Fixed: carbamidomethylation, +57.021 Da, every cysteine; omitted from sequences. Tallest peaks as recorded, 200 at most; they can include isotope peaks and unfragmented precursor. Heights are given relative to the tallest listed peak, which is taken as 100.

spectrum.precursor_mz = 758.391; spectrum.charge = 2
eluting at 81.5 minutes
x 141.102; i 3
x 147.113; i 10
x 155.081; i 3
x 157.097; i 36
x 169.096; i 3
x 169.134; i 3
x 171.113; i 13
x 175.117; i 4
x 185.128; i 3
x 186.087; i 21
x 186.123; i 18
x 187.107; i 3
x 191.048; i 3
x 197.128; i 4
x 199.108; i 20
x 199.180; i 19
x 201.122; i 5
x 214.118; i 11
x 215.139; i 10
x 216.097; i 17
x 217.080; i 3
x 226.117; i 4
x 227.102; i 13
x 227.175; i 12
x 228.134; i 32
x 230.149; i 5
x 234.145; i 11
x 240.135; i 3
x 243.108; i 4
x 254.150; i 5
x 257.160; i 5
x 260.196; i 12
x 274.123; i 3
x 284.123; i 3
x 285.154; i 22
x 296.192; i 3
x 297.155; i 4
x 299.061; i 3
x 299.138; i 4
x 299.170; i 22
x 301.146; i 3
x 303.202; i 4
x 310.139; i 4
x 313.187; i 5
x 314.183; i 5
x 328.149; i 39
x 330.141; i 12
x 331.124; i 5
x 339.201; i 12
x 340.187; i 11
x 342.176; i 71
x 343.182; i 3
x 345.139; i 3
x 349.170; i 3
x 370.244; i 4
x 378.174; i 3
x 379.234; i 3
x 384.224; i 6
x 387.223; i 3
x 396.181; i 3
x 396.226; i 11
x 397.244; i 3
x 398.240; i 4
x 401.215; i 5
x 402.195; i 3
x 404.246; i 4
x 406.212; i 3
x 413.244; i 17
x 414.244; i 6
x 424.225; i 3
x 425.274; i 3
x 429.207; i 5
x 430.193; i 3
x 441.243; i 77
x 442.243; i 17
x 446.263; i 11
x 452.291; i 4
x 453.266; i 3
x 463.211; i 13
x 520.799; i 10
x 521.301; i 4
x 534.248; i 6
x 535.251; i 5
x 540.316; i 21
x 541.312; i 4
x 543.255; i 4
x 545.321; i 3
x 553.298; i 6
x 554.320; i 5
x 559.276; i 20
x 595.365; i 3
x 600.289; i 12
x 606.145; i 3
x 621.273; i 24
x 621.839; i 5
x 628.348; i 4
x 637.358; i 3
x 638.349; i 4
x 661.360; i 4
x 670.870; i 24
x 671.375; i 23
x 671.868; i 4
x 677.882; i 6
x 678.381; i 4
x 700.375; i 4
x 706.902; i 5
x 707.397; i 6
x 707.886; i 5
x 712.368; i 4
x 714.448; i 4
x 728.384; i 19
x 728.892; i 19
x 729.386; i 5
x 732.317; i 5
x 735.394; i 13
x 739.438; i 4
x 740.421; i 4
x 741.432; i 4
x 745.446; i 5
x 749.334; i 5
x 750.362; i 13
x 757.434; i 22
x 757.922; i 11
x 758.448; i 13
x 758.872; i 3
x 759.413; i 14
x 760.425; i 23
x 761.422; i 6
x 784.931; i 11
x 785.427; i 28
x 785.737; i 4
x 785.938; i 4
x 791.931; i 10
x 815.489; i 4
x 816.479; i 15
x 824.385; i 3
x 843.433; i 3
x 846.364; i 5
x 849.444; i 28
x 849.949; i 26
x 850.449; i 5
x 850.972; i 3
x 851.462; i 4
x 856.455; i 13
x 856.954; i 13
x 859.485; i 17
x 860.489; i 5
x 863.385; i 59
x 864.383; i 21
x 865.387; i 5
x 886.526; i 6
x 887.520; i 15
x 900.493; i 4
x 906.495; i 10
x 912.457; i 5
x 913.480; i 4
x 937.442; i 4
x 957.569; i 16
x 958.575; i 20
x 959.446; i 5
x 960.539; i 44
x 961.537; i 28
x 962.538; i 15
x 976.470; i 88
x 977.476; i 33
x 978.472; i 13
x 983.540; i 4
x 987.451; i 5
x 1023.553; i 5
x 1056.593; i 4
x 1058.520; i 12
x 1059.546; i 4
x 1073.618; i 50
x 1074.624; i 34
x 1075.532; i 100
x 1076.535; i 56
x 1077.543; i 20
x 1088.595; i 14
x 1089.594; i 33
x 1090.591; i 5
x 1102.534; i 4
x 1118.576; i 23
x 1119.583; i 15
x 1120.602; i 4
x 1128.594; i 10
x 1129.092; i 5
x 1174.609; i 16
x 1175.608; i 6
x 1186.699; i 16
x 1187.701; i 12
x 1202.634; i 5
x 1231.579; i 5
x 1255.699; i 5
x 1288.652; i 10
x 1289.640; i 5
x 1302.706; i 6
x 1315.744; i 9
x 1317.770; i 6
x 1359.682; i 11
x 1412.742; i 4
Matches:
#1 [Carbamyl]-IANVVINQSANDSK (99%)
Modified residues: carbamylation on the N-terminus; Backbone bonds with an ion: 13 of 13; Species: Homo sapiens; Measured neutral mass: 1514.767 Da
Annotation:
- y10, 1075.532
- y9, 976.470
- b4, 441.243
- b3, 342.176
- y8, 863.385
- y10 isotope, 1076.535
- b1, 157.097
- y9 isotope, 977.476
- b2, 228.134
- y6, 621.273
- int ANV, 285.154
- y8 isotope, 864.383
- b5, 540.316
- y10 2nd isotope, 1077.543
- b4 isotope, 442.243
- y11, 1174.609
- y9 2nd isotope, 978.472
- y4, 463.211
- int NQS, 330.141
- y10-NH3, 1058.520
- y2, 234.145
- y13, 1359.682
- y1, 147.113
- y12, 1288.652
- int ANVV, 384.224
- y11 isotope, 1175.608
- y5, 534.248
- y8-NH3, 846.364
- y8 2nd isotope, 865.387
- y7, 749.334
- y7-NH3, 732.317
- int NVV, 313.187
- y9-NH3, 959.446
- a3, 314.183
- b4-NH3, 424.225
- y3, 349.170
- b3 isotope, 343.182

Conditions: Sampled organism(s): Homo sapiens. Sample details: strain: NB4; material: cells; medium: RPMI-1640; method: label-free nanoLC-MS/MS, Q Exactive, Top10 HCD. Proteins were digested with trypsin. Precursors were fragmented using HCD.